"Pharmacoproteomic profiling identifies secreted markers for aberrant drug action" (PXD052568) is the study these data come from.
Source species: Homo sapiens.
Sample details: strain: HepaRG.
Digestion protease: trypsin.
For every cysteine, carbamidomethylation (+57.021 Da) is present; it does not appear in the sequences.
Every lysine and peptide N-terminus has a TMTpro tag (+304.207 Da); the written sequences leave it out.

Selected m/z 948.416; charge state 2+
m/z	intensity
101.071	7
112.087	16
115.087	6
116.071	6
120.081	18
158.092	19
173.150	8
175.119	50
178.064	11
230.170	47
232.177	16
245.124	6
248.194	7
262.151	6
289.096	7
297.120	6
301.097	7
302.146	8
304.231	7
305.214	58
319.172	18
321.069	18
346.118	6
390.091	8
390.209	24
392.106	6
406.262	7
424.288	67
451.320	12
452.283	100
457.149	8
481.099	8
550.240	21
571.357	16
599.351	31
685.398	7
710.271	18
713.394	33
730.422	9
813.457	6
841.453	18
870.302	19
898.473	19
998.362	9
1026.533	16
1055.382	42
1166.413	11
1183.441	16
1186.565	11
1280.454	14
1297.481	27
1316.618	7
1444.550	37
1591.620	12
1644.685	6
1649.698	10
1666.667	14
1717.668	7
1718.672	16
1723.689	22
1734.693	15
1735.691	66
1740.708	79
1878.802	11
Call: FFNQGQCCCAGSR
Confidence in the match: firm, 99%
Modified residues: only the fixed ones
Calculated monoisotopic mass: 1894.8197 Da
Explained intensity: 65%
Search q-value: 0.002
Residues the ladder does not order: none
Identified fragments:
  175.119 y1
  262.151 y2
  319.172 y3
  390.209 y4
  550.240 y5
  710.271 y6
  870.302 y7
  998.362 y8
  1055.382 y9
  1183.441 y10
  1297.481 y11
  1444.550 y12
  452.283 b1
  599.351 b2
  713.394 b3
  841.453 b4
  898.473 b5
  1026.533 b6
  1186.565 b7
  158.092 y1-NH3
  245.124 y2-NH3
  302.146 y3-NH3
  1166.413 y10-NH3
  1280.454 y11-NH3
  424.288 a1
  571.357 a2
  685.398 a3
  813.457 a4
  289.096 int QC
  321.069 int CC
  346.118 int GQC
  392.106 int CCA
  481.099 int CCC
  101.071 imm(Q)
  112.087 imm(R-NH3)
  120.081 imm(F)
  305.214 whole tag